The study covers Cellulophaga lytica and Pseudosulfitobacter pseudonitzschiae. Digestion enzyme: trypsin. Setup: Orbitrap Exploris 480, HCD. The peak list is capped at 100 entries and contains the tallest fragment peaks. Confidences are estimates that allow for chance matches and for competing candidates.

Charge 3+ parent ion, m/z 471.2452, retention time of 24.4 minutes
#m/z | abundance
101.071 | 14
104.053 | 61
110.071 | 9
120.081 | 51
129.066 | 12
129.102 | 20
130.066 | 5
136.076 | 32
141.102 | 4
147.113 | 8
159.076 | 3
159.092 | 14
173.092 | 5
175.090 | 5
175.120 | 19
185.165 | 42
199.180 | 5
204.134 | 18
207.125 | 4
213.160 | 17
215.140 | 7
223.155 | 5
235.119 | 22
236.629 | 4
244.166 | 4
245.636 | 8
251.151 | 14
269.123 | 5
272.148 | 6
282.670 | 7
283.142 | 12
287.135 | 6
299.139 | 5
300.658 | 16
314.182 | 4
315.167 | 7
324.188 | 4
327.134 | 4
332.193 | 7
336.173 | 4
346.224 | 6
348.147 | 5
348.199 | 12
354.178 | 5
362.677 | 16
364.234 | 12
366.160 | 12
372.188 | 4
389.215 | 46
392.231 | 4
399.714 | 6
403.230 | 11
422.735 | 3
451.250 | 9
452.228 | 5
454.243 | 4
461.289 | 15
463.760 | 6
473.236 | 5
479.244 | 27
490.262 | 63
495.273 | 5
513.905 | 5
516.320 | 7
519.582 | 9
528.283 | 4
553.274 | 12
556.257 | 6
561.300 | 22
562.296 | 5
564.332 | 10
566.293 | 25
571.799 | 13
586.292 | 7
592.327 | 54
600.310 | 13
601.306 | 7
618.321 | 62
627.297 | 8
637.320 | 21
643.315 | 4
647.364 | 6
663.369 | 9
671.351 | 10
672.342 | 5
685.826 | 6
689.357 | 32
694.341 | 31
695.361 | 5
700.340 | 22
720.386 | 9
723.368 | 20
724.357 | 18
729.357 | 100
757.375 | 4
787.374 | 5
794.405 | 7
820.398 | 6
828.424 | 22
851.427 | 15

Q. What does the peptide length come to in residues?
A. Residue count: 14.

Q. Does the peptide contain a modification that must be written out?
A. No, there is none to report.

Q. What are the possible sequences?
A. MPHLLMAGATGQGK
Reliability: very high, 99%

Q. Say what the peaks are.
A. 490.262 y5, 618.321 y7, 104.053 M immonium, 592.327 b5, 389.215 y4, 689.357 y8, 479.244 b4, 561.300 y6, 129.102 y1-H2O, 723.368 b6, 204.134 y2, 300.658 y7-H2O²⁺, 461.289 internal PHLL, 851.427 b8, 101.071 Q immonium, 600.310 y7-H2O, 364.234 internal HLL, 366.160 b3, 671.351 y8-H2O, 564.332 a5, 663.369 internal PHLLMA, 451.250 a4, 110.071 H immonium, 245.636 y5²⁺, 147.113 y1, 332.193 y3, 315.167 y3-NH3, 794.405 b7, 287.135 internal TGQ, 820.398 y9, 272.148 y6-H2O²⁺, 348.147 b3-H2O, 473.236 y5-NH3, 495.273 internal HLLM, 269.123 internal TGQ-H2O, 372.188 y4-NH3, 314.182 y3-H2O, 236.629 y5-H2O²⁺

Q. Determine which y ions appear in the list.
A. y1, y2, y3, y4, y5, y6, y7, y8 and y9.

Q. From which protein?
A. Cell division protein FtsK/SpoIIIE (Celly_3034, F0RDA9, Cellulophaga lytica), residues 458 to 471.

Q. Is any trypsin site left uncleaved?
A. It has none.